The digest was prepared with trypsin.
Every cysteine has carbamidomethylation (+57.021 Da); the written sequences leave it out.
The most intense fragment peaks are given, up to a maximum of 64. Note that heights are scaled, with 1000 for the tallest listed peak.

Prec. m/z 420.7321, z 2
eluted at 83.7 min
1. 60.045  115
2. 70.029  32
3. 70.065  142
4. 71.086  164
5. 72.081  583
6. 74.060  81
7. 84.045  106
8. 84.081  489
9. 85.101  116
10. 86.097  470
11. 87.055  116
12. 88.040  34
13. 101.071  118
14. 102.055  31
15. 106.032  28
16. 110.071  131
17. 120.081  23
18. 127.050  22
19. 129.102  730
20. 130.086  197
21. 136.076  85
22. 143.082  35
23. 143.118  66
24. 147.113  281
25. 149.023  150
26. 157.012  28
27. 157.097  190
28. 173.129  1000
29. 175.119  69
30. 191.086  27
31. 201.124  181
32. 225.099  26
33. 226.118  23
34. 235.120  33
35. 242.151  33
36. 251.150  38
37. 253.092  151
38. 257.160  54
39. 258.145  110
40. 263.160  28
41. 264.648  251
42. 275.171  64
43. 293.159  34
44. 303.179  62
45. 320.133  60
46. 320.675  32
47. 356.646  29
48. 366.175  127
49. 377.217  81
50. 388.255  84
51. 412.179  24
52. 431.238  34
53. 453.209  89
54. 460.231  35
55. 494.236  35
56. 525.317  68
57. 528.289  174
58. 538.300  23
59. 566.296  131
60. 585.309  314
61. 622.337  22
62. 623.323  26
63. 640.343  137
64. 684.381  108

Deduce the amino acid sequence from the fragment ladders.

Precursor m/z 420.7321 at 2+ works out to 839.450 Da neutral mass.

y ladder from the C-terminus, baseline water + proton = 19.018:
y1 147.113: +128.095 = K
y2 275.171: +128.058 = Q
y3 388.255: +113.084 = L/I
y4 525.317: +137.062 = H
y5 640.343: +115.026 = D
Going from the last y ion to the whole peptide (MH+): 200.11 = a gap, perhaps L/I + S, or T + V

For the b series, read from the N-terminus and start from a proton (1.007):
b2 201.124: +200.117 = a gap, perhaps L/I + S, or T + V
b4 453.209: +252.085 = a gap, perhaps D + H
b5 566.296: +113.087 = L/I
Remainder from the last b ion to MH+ minus water: 256.15 = a gap, perhaps K + Q

Together the steps give [200.117]DHLQK, with each open stretch written as its mass. L stands for leucine or isoleucine, which have the same mass.

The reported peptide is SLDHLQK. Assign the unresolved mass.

200.117: SL, 200.116 by calculation
Peptide mass: 839.450 Da (calculated).

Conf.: 0.99
Fragment annotation:
60.045  a1
84.045  immonium Q-NH3
84.081  immonium K-NH3
86.097  immonium L/I
88.040  immonium D
101.071  immonium Q
110.071  immonium H
129.102  y1-H2O
130.086  y1-NH3
147.113  y1
173.129  a2
201.124  b2
257.160  y2-H2O
258.145  y2-NH3
263.160  y4++
275.171  y2
320.675  y5++
366.175  internal LDH
377.217  y6++
388.255  y3
453.209  b4
494.236  internal DHLQ
525.317  y4
538.300  a5
566.296  b5
622.337  y5-H2O
640.343  y5